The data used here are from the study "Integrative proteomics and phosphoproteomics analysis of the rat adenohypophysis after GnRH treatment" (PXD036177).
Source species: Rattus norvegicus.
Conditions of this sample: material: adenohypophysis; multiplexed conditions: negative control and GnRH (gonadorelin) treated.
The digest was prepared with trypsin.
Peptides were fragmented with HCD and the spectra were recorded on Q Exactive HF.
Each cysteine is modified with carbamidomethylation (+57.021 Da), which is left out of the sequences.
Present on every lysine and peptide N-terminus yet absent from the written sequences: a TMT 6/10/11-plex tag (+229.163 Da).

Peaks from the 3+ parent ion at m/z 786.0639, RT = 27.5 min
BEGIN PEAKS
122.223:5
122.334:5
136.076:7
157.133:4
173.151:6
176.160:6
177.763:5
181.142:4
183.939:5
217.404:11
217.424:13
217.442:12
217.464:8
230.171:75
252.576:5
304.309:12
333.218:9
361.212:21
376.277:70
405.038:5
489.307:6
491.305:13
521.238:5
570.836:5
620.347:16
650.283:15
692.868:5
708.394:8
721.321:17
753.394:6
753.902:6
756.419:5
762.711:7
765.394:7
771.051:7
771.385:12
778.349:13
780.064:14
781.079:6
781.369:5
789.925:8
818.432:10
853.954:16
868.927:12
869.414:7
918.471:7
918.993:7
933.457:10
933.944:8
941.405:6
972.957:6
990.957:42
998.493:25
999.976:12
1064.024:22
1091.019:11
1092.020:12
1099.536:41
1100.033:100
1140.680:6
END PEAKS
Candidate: MCEAGYSTSYKEDK (confidence 99%)
Modifications: only the fixed ones
Calculated mass: 2355.1695 Da
Mass error: +0.1 ppm
Share of listed intensity explained: 52%
Precursor neutral mass: 2355.170 Da
Assigned peaks: 376.277 y1, 491.305 y2, 620.347 y3, 489.307 y4²⁺, 1140.680 y5, 570.836 y5²⁺, 708.394 y8²⁺, 789.925 y9²⁺, 818.432 y10²⁺, 853.954 y11²⁺, 918.471 y12²⁺, 998.493 y13²⁺, 361.212 b1, 521.238 b2, 650.283 b3, 721.321 b4, 778.349 b5, 941.405 b6, 868.927 b11²⁺, 933.457 b12²⁺, 990.957 b13²⁺, 333.218 a1, 780.064 prec-H2O³⁺, 136.076 immonium Y, 230.171 intact tag